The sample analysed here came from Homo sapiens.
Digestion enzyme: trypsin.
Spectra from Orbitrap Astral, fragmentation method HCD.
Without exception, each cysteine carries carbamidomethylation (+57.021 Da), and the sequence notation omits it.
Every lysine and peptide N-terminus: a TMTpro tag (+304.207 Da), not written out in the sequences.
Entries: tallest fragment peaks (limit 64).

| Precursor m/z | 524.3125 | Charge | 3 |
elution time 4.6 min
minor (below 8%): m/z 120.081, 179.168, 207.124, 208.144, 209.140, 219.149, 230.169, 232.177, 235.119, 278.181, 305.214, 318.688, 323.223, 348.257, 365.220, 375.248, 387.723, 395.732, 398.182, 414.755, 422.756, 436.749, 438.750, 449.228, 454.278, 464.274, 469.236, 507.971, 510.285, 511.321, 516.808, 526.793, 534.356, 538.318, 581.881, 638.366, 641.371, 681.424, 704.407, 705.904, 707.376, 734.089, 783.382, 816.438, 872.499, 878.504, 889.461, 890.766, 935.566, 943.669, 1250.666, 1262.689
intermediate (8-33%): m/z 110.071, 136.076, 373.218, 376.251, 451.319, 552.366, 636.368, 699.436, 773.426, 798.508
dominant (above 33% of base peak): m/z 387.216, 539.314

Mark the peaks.
110.071 immonium H, 120.081 immonium F, 136.076 immonium Y, 207.124 int PH-CO, 235.119 int PH, 305.214 cleaved tag, 348.257 a1, 376.251 b1, 387.216 b4^2, 398.182 int YPH, 436.749 b5^2, 451.319 y1, 510.285 b6^2, 511.321 a2, 516.808 y6^2, 534.356 y2-H2O, 539.314 b2, 552.366 y2, 636.368 b3, 681.424 y3-H2O, 699.436 y3, 773.426 b4, 798.508 y4, 872.499 b5, 935.566 y5

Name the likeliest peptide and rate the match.
AYPHVFTK (almost certain, 99%)

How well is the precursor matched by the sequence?
The mass error is -0.5 ppm, as the calculated m/z is 524.3128.

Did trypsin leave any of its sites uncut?
It has none.

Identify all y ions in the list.
y1, y2, y3, y4, y5 and y6.

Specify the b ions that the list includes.
b1, b2, b3, b4, b5 and b6.